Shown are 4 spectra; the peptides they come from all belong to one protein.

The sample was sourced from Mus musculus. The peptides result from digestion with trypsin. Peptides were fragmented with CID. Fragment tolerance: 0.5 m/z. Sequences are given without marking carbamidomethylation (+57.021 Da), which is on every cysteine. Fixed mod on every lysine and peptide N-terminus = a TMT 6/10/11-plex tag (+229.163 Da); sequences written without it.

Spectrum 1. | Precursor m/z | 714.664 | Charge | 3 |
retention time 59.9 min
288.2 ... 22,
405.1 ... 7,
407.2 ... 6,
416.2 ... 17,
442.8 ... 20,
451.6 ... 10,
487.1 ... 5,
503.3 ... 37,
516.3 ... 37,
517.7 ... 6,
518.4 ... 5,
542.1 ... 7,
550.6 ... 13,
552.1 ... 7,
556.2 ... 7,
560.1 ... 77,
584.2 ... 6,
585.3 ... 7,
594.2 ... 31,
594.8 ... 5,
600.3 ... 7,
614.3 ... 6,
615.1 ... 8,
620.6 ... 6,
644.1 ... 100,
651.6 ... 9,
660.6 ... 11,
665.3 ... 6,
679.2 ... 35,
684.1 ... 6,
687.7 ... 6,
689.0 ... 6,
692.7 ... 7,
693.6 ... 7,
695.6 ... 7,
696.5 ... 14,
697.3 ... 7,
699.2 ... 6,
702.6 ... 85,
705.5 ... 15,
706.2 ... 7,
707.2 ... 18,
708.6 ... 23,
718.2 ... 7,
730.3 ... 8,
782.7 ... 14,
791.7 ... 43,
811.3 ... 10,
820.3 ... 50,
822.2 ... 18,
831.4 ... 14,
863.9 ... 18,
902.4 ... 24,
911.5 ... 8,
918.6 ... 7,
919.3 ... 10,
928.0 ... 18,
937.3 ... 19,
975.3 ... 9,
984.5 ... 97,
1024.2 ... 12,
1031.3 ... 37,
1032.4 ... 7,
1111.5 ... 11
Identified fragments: y2 +LR (288.2), y3 +Q (416.2), y4 +S (503.3), y5 +G (560.1), y6 +F (707.2), y7 +D (822.2), y8 +D (937.3), y9 +S (1024.2), y10 +S (1111.5), y10^2+ (556.2), b2 +EQ (487.1), b3 +Q (615.1), b4 +D (730.3), b5 +T (831.4), b6 +A (902.4), b7 +E (1031.3), b7^2+ (516.3), b10^2+ +SSD (660.6), b11^2+ +D (718.2), b12^2+ +F (791.7), b13^2+ +G (820.3), b14^2+ +S (863.9), b15^2+ +Q (928.0), b16^2+ +L (984.5), b8-18^2+ (550.6), b9-18^2+ (594.2), b12-18^2+ (782.7), b13-18^2+ (811.3), b16-18^2+ (975.3), parent-18^3+ (708.6), b7 iso1 (1032.4)
Putative peptide: EQQDTAESSDDFGSQLR - 99%

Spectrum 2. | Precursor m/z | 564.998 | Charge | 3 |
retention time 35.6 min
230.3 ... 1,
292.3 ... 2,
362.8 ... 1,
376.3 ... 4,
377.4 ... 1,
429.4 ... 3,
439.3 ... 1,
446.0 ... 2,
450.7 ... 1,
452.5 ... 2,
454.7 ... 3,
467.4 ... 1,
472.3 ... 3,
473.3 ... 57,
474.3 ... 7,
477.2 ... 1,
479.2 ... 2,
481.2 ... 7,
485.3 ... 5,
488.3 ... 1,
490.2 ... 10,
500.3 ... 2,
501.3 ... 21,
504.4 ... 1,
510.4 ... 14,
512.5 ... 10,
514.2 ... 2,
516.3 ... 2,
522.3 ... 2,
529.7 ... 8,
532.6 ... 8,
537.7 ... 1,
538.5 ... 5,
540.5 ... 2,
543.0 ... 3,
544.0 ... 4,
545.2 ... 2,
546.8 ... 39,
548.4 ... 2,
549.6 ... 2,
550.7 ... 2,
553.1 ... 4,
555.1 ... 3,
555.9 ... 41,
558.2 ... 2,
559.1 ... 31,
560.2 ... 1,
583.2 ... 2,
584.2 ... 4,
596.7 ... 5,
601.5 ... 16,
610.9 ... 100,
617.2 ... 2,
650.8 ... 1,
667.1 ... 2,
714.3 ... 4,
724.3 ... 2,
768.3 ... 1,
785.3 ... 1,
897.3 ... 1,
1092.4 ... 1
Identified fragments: y1 +K (376.3), y2 +P (473.3), y3 +Q (601.5), y4 +L (714.3), y7^2+ +PSA (485.3), b2 +QA (429.4), b7^2+ (454.7), b8^2+ +A (490.2), b9^2+ +L (546.8), b10^2+ +Q (610.9), b3-18 (548.4), parent-18^3+ (559.1), y1 iso1 (377.4), y2 iso1 (474.3)
Putative peptide: QAHTGPSALQPK - 99%

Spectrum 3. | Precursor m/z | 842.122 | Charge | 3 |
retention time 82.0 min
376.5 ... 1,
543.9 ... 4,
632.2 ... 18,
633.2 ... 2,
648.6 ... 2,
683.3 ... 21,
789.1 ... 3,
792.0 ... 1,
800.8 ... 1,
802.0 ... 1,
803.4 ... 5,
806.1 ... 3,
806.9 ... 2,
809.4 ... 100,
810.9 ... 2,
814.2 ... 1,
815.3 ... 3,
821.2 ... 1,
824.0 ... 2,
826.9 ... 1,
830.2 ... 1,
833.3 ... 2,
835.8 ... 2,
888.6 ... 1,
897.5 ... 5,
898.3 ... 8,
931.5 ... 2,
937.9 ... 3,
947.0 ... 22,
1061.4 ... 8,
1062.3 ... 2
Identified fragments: y8 (1061.4), b4 (632.2), b6^2+ +PK (543.9), b8^2+ +PL (648.6), b13^2+ (931.5), y13-18^2+ (937.9), b9-98^2+ (683.3), y13^2+ or b14-98^2+ (947.0), parent-98^3+ (809.4), b4 iso1 (633.2), y8 iso1 (1062.3)
Putative peptide: SLSDPKPLS[+79.9663]PTAEESAK - 95%

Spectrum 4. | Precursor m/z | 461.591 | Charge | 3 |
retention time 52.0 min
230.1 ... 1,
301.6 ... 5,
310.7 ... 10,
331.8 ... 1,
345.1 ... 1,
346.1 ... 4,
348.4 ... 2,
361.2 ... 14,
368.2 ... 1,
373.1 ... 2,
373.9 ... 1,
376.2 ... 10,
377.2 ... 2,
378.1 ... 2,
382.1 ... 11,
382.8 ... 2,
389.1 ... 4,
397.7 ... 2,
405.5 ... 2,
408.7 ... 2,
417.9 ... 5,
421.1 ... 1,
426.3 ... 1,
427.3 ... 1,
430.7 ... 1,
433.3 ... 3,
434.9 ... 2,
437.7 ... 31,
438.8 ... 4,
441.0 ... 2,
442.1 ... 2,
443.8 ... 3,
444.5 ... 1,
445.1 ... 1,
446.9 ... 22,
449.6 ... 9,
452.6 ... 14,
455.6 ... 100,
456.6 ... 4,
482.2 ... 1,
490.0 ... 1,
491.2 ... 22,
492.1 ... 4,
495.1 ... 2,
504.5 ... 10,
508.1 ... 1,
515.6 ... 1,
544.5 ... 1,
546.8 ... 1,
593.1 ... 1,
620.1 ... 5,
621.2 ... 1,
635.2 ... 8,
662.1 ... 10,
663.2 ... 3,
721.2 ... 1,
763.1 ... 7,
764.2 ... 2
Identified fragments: y1 +K (376.2), y2 +D (491.2), y3 +E (620.1), y3^2+ (310.7), y4^2+ +T (361.2), b4 (662.1), b5 +T (763.1), b5^2+ (382.1), b6^2+ +E (446.9), b7^2+ +D (504.5), b6-18^2+ (437.7), b7-18^2+ (495.1), parent-18^3+ (455.6), y1 iso1 (377.2), y2 iso1 (492.1), y3 iso1 (621.2), b4 iso1 (663.2), b5 iso1 (764.2)
Putative peptide: DLGFTEDK - 98%

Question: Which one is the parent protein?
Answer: Protein bassoon (Bsn, O88737).